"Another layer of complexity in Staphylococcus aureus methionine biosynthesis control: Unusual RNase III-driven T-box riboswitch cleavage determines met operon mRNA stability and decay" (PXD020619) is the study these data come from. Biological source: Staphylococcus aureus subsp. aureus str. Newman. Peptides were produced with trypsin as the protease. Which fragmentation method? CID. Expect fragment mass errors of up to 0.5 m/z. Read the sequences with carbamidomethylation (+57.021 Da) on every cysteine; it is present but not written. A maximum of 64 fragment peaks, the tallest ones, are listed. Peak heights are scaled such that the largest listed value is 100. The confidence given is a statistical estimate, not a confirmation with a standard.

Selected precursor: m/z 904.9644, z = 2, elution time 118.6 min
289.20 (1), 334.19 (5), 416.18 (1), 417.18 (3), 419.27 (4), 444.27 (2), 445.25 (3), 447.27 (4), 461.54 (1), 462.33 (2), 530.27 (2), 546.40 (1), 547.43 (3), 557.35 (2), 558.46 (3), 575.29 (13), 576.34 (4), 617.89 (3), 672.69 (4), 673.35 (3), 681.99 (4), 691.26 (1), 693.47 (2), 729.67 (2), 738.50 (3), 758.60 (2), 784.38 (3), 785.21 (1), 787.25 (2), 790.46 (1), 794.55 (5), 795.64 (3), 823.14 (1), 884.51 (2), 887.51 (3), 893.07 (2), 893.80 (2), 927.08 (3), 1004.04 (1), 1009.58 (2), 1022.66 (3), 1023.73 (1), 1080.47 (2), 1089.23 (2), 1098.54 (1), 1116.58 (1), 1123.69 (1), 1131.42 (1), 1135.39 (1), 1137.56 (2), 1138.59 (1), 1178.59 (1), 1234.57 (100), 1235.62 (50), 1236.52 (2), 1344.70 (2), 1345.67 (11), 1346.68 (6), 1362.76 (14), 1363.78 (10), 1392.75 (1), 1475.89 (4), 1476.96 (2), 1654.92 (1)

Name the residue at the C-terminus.
K, that is, lysine.

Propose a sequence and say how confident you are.
YGIIQPDDITFEYVK[Label:13C(6)15N(2)] (confidence 0.99)

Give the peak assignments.
417.18 (y3) | 794.55 (y6) | 1022.66 (y8) | 1137.56 (y9) | 1234.57 (y10) | 617.89 (y10^2+) | 1362.76 (y11) | 681.99 (y11^2+) | 1475.89 (y12) | 738.50 (y12^2+) | 334.19 (b3) | 447.27 (b4) | 575.29 (b5) | 787.25 (b7) | 1392.75 (b12) | 445.25 (y7-H2O^2+) | 1345.67 (y11-NH3) | 558.46 (b5-NH3) | 419.27 (a4) | 547.43 (a5) | 576.34 (b5 iso1) | 795.64 (y6 iso1) | 1023.73 (y8 iso1) | 1138.59 (y9 iso1) | 1235.62 (y10 iso1) | 1346.68 (y11-NH3 iso1) | 1363.78 (y11 iso1) | 1476.96 (y12 iso1)

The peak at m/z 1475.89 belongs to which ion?
m/z 1475.89 is identified as y12, representing the last 12 residues (IQPDDITFEYVK), charge 1+.

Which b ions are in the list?
b3, b4, b5, b7 and b12.